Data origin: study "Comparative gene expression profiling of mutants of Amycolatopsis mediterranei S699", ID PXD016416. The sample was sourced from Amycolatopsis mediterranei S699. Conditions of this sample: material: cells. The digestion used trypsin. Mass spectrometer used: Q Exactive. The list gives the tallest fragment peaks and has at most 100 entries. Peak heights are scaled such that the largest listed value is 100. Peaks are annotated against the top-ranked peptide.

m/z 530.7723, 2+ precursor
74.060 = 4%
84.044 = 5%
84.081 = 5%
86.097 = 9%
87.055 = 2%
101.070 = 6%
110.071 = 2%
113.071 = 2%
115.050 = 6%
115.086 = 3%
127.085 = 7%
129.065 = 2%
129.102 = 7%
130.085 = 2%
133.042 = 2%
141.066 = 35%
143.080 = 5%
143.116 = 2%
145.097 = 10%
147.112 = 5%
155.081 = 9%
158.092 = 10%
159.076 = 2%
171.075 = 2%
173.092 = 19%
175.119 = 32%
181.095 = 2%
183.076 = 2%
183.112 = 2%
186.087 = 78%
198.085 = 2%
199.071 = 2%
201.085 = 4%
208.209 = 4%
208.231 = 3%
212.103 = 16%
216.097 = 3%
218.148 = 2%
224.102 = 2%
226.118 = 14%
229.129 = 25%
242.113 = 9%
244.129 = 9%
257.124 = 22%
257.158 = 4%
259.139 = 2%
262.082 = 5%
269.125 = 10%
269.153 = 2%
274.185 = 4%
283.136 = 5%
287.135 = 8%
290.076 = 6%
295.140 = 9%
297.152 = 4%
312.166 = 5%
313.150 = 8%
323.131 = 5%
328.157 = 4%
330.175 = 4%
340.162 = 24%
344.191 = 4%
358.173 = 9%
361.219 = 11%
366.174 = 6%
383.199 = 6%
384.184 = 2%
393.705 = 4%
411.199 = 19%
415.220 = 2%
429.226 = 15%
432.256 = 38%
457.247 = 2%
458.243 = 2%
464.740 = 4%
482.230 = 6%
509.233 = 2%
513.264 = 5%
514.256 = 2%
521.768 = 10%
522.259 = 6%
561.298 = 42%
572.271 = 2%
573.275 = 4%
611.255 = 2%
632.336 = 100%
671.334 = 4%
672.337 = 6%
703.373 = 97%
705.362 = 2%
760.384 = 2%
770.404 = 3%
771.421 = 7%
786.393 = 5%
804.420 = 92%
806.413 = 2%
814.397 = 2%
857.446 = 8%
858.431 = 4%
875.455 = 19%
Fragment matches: 74.060 is imm T; 84.044 is imm E-H2O; 87.055 is a2; 101.070 is internal GA-CO; 115.050 is b2; 115.086 is internal AA-CO; 129.065 is internal GA; 141.066 is internal AS-H2O; 143.080 is internal AA; 145.097 is internal AT-CO; 155.081 is internal AT-H2O; 158.092 is a3; 159.076 is internal AS; 173.092 is internal AT; 175.119 is y1; 183.076 is internal AE-H2O; 186.087 is b3; 201.085 is internal AE; 226.118 is internal AAT-H2O; 229.129 is a4; 244.129 is internal AAT; 257.124 is b4; 257.158 is y2-NH3; 274.185 is y2; 330.175 is a5; 340.162 is b5-H2O; 344.191 is y3-NH3; 358.173 is b5; 361.219 is y3; 393.705 is y8-H2O++; 411.199 is b6-H2O; 429.226 is y9-H2O++; 432.256 is y4; 482.230 is b7-H2O; 521.768 is p-H2O++; 522.259 is p-NH3++; 561.298 is y5; 632.336 is y6; 703.373 is y7; 804.420 is y8; 857.446 is y9-H2O; 858.431 is y9-NH3; 875.455 is y9
Sequence: GGAATAAEASVR
Posterior probability: 0.99
Modifications: none
Calculated mass: 1059.5309 Da
Cleavages seen: 10 of 11
Species: Amycolatopsis mediterranei
Precursor neutral mass: 1059.530 Da
Order taken from the database: none